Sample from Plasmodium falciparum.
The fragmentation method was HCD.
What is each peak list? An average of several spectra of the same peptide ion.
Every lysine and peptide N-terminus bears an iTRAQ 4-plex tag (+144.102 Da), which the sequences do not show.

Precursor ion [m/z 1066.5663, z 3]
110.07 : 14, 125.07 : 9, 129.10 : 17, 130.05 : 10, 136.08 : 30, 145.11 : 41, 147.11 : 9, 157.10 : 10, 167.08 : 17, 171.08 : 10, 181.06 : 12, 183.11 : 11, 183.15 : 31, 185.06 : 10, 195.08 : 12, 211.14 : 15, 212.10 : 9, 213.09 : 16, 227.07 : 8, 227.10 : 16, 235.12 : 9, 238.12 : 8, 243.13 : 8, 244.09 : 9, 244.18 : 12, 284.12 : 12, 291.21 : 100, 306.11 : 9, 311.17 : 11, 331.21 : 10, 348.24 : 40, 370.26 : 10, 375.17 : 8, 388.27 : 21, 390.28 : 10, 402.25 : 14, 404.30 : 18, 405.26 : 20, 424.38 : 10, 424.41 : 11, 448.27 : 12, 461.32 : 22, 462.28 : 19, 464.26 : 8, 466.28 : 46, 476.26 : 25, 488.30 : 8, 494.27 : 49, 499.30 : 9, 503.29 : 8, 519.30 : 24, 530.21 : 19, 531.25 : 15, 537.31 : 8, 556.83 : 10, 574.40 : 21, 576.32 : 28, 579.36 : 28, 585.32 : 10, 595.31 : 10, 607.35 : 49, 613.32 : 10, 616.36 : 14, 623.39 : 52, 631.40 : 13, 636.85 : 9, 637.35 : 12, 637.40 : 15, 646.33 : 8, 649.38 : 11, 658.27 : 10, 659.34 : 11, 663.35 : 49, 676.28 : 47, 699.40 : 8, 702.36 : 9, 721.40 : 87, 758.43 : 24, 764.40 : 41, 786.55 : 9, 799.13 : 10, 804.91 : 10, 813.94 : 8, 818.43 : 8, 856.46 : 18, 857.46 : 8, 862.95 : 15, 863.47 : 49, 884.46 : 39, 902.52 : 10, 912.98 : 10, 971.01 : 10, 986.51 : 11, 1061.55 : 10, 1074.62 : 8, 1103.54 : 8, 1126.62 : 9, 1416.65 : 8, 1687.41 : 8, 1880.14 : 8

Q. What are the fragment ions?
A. immonium Y = 136.08, whole tag = 145.11, PI-CO internal = 183.15, PI internal = 211.14, b(1) = 244.18, y(1) = 291.21, b(2) = 331.21, y(2) = 348.24, NYP internal = 375.17, y(3) = 405.26, y(4) = 462.28, a(3) = 466.28, b(3)-H2O = 476.26, b(3) = 494.27, y(5) = 519.30, y(6) = 576.32, a(4) = 579.36, b(4) = 607.35, y(7)-NH3 = 646.33, y(7) = 663.35, b(5) = 721.40, y(8) = 764.40, y(14)²⁺ = 813.94, a(6) = 856.46, y(15)²⁺ = 857.46, y(9) = 863.47, b(6) = 884.46, y(18)²⁺ = 971.01

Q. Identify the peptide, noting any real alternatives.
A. VSYLNYPIYGIGSNKDYVVTSGGGGGK [secure]

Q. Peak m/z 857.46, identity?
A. mz=857.46; ion=y(15)²⁺; description=the last 15 residues (SNKDYVVTSGGGGGK), charge 2+